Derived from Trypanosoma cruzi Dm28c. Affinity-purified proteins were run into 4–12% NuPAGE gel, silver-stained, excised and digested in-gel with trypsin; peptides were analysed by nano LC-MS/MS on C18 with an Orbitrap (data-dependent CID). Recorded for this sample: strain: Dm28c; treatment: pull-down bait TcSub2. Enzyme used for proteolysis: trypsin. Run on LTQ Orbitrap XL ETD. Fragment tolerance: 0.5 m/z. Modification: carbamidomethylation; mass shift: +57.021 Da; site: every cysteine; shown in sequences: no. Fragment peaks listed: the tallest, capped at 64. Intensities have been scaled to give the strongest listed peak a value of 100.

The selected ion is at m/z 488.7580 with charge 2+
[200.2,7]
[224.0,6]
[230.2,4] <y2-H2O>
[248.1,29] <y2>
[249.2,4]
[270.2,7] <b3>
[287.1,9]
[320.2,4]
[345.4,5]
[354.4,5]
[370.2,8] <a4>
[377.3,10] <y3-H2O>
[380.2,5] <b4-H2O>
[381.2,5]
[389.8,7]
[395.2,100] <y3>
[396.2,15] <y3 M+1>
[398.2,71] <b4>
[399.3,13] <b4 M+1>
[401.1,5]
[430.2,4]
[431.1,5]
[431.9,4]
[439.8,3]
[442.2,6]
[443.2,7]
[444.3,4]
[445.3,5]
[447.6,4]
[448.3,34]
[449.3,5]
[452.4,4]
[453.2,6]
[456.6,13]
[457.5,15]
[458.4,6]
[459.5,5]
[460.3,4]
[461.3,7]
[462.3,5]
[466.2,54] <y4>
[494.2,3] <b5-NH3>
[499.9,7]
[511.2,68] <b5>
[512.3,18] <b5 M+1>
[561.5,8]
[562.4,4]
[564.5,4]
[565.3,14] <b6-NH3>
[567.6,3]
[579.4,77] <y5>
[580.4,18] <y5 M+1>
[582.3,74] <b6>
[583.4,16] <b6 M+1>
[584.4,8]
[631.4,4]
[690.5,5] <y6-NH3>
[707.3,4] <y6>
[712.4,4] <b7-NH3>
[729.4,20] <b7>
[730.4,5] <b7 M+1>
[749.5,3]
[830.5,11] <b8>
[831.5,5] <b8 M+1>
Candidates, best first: {"(pyro)-QSAQLAFTK": "firm"}
Formula: C44H69N11O14
Calculated monoisotopic mass: 975.5025 Da
Precursor error: -1.1 ppm
Cleavages seen: 6 of 8
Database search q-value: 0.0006
From protein: Ribosomal protein L13 (TCDM_02783, V5B599)
Position in protein: 161-169
Precursor neutral mass: 975.501 Da
Order not fixed by the main ion series: Q1-A3